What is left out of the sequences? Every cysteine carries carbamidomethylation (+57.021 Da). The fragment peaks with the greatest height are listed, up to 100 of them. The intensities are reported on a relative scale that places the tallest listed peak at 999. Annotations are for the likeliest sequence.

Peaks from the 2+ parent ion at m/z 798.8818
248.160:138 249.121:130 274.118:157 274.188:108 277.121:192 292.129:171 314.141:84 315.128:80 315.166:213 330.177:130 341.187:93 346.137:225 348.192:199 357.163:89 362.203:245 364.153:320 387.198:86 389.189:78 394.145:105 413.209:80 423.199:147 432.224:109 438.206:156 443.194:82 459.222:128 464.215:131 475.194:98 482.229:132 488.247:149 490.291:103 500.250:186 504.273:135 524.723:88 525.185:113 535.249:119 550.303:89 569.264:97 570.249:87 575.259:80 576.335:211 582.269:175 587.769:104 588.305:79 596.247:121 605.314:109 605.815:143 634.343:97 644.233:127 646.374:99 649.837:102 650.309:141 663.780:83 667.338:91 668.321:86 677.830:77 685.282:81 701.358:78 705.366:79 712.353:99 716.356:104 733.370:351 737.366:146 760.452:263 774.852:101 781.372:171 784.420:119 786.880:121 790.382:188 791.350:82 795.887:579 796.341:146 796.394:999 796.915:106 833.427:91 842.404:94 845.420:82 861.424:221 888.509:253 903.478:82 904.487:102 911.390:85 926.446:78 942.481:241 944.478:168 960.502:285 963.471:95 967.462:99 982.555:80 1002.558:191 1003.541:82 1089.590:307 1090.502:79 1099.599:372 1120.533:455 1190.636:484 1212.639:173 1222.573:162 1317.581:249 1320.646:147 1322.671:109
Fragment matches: 248.16 y2; 490.29 y4; 605.31 y5; 733.37 y6; 960.50 y8; 1120.53 y9; 1320.65 y11; 277.12 b2; 364.15 b3; 716.36 y6-NH3; 942.48 y8-H2O; 346.14 b3-H2O; 459.22 b4-H2O; 249.12 a2; 790.38 prec-NH3++
Call: FESLCNIQDEITK
Reliability: 99%
Mods: only the fixed ones | Precursor mass error: -0.7 ppm | Bond coverage: 8 of 12 | Observed mass: 1595.749 Da
Probably mixed in: GSFITSNGALATLSGAK, charge 2, m/z 797.92; its peaks: 292.13 b3; 362.20 y4; 576.34 y6; 1002.56 y11; 1089.59 y12; 1190.64 y13

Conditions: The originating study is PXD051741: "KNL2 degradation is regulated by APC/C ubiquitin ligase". The sample was sourced from Arabidopsis thaliana. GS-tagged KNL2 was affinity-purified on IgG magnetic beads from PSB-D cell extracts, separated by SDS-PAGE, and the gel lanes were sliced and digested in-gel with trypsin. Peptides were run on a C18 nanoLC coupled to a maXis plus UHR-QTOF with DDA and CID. Conditions of this sample: extract: IgG bead affinity purification, in-gel tryptic digest. Proteins were cut into peptides with trypsin. The measurements were made on maXis.